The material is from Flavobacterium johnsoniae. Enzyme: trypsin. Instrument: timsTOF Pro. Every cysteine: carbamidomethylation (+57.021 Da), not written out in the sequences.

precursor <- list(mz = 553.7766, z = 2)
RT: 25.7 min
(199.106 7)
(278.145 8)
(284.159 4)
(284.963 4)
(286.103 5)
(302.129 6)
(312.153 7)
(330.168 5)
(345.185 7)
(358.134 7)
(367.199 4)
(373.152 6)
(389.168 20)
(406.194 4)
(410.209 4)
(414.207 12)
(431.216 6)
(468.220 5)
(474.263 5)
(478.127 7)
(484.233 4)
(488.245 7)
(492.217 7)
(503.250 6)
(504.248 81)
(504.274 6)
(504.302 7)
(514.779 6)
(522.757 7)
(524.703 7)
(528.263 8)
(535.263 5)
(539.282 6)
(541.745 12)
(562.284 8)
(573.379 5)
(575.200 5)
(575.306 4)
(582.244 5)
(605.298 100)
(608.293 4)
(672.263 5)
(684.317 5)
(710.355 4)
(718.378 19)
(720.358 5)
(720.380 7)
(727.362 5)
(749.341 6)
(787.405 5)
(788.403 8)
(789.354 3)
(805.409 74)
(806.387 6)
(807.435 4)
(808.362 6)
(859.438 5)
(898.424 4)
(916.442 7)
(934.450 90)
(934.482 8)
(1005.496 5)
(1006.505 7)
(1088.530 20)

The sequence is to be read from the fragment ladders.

The 2+ precursor at m/z 553.7766 corresponds to a neutral mass of 1105.539 Da.

y ladder from the C-terminus, baseline water + proton = 19.018:
y(n) 504.248: +485.230 = a stretch of undetermined residues
y(n) 605.298: +101.050 = T
y(n) 718.378: +113.080 = L/I
y(n) 805.409: +87.031 = S
y(n) 934.450: +129.041 = E
y(n) 1005.496: +71.046 = A
Delta (MH+ - last y): 101.05 = T

The b ladder begins at 1.007 (a proton) and is read from the N-terminus:
b(n) 302.129: +301.122 = a gap, perhaps D + W
b(n) 389.168: +87.039 = S

Sequence with mass gaps: TAESLT{485.230}. Read L as L or I.

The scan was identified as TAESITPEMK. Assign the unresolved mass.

Gap 485.230 -> PEMK (485.231)
The peptide's calculated mass is 1105.533 Da.

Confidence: 99%
Ion assignments: y4 (504.25) | y5 (605.30) | y6 (718.38) | y7 (805.41) | y8 (934.45) | y9 (1005.50) | y9++ (503.25) | b3 (302.13) | b4 (389.17) | y7-H2O (787.41) | y8-H2O (916.44) | b5-H2O (484.23) | internal TP (199.11) | internal ESI-H2O (312.15) | internal ESI (330.17) | internal ESIT (431.22)